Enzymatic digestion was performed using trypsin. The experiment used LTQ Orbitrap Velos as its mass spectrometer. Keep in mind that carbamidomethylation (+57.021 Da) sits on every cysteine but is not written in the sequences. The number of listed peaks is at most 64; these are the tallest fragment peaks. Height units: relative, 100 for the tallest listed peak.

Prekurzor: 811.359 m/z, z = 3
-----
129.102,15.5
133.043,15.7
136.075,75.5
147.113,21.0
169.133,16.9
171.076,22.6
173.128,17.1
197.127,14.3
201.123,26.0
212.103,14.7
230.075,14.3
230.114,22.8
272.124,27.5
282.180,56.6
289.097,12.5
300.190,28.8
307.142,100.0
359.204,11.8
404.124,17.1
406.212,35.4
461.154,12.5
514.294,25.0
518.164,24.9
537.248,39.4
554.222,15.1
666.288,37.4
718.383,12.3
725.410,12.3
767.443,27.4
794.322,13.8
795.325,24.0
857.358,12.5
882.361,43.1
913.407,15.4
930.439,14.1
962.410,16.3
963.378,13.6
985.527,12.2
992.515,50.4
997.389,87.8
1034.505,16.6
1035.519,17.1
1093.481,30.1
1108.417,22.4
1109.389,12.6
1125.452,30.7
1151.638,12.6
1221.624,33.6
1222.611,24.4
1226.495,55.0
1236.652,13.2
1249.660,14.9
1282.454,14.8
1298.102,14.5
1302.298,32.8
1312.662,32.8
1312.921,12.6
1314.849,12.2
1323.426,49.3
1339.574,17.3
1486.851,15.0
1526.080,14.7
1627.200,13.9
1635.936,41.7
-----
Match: LSVLCQDNYLTQDSEEMVCK - 99%
Mods: only the fixed ones | Chemical formula: C100H162N26O38S3 | Explained intensity: 58% | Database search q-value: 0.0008 | Order not shown by the fragments: L1-S2, L4-N8
Interpreted peaks:
147.113 y(1)
307.142 y(2)
406.212 y(3)
537.248 y(4)
666.288 y(5)
795.325 y(6)
882.361 y(7)
997.389 y(8)
1125.452 y(9)
1226.495 y(10)
1339.574 y(11)
201.123 b(2)
300.190 b(3)
930.439 b(8)
1093.481 b(9)
129.102 y(1)-H2O
1108.417 y(9)-NH3
554.222 y(9)-H2O++
857.358 y(14)-H2O++
282.180 b(3)-H2O
913.407 b(8)-NH3
173.128 a(2)
212.103 internal-TQ-H2O
230.075 internal-DN
230.114 internal-TQ
289.097 internal-CQ
404.124 internal-CQD
518.164 internal-CQDN
133.043 immonium C(cam)
136.075 immonium Y